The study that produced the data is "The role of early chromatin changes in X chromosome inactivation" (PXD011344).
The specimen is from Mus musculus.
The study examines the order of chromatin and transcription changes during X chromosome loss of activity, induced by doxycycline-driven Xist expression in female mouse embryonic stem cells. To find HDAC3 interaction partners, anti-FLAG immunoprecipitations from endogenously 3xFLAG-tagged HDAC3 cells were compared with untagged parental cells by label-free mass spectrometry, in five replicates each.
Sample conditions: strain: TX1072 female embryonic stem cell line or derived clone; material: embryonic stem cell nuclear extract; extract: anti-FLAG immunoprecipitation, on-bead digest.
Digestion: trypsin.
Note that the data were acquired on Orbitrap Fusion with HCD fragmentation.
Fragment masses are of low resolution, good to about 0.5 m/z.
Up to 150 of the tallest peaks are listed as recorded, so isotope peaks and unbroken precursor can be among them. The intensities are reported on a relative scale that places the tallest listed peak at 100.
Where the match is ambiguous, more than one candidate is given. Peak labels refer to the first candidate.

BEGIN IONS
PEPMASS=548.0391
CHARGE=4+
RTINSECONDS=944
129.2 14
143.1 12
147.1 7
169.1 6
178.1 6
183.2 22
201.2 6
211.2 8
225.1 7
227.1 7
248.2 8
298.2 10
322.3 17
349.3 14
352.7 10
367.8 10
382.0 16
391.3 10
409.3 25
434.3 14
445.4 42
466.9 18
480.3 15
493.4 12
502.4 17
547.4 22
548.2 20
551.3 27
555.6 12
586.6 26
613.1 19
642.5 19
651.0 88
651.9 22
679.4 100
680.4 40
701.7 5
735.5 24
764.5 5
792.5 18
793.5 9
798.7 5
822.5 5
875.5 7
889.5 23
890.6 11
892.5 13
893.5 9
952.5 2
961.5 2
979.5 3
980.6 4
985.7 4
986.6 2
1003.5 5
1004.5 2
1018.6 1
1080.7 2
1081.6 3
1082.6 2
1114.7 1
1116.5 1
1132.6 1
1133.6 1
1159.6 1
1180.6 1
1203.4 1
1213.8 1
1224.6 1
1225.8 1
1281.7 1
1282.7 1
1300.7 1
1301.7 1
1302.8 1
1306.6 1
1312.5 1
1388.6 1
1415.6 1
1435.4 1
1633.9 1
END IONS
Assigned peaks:
147.1 → y1
248.2 → y2
349.3 → y3
480.3 → y4
551.3 → y5
679.4 → y7
792.5 → y8
889.5 → y9
445.4 → y9^2
1018.6 → y10
322.3 → b3
409.3 → b4
875.5 → b9
1003.5 → b10
502.4 → b10^2
367.8 → b11^3
586.6 → b12^2
1300.7 → b13
651.0 → b13^2
434.3 → b13^3
466.9 → b14^3
129.2 → y1-18
391.3 → b4-18
985.7 → b10-18
493.4 → b10-18^2
680.4 → y7 13C
793.5 → y8 13C
890.6 → y9 13C
986.6 → b10-18 13C
1004.5 → b10 13C
Peptide matches:
1. ALHSPGPSKQPAEPLGAAMTTK, probability 99%
Modified residues: none | Theoretical neutral mass: 2188.1310 Da | Mass error: -1.7 ppm | Bond coverage: 14 of 21 | Organism: Mus musculus | Precursor neutral mass: 2188.127 Da